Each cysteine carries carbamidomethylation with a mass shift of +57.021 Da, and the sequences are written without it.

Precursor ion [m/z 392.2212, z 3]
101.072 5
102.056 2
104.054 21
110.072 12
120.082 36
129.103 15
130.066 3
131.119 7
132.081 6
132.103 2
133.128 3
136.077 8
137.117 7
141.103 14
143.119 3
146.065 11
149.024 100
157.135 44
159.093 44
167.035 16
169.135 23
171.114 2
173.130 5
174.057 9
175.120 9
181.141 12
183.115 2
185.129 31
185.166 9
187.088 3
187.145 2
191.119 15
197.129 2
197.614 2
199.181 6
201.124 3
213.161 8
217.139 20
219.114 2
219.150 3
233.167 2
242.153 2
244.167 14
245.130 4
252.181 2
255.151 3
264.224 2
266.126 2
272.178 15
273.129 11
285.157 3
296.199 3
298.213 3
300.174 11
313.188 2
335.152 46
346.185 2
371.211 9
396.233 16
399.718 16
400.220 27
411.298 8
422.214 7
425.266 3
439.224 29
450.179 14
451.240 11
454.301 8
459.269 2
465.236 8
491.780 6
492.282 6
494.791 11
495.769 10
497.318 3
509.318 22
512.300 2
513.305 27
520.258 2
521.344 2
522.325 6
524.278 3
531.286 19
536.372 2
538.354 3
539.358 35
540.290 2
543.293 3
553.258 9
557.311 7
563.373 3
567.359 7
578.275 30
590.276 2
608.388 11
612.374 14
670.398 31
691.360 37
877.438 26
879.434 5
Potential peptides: {"IAIWLKDCR": "99%"}
Elemental formula: C53H87N15O13S | Calculated mass: 1173.6328 Da | Mass error: +7.6 ppm | Explained intensity: 31% | Backbone bonds with an ion: 8 of 8 | Species: Homo sapiens | Neutral mass: 1173.642 Da | Residues the ladder does not order: none
Fragment assignments: 157.135 -> a2 | 159.093 -> imm(W) | 175.120 -> y1 | 185.129 -> b2 | 298.213 -> b3 | 335.152 -> y2 | 346.185 -> y5 2+ | 371.211 -> int. AIW | 439.224 -> y6 2+ | 450.179 -> y3 | 495.769 -> y7 2+ | 531.286 -> y8 2+ | 543.293 -> int. WLKD | 578.275 -> y4 | 691.360 -> y5 | 877.438 -> y6

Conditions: organism=Homo sapiens. Protein cleavage by trypsin. MS/MS fragmentation: HCD.